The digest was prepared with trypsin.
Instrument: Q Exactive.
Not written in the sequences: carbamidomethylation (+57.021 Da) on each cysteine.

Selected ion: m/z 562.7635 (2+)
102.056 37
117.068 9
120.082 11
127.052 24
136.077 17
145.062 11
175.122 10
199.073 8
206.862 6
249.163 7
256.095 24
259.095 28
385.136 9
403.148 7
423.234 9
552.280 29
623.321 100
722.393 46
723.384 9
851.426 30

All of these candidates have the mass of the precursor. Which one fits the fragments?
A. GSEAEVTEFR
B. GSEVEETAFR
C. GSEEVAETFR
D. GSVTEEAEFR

C, namely GSEEVAETFR. Matched b and y ions stand at 4 for A, 4 for B, 8 for C and 2 for D.

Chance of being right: 99%
Labelled peaks: 102.056 imm. E, 117.068 a2, 120.082 imm. F, 127.052 b2-18, 145.062 b2, 175.122 y1, 256.095 b3-18, 259.095 internal-EE, 385.136 b4-18, 403.148 b4, 423.234 y3, 552.280 y4, 623.321 y5, 722.393 y6, 851.426 y7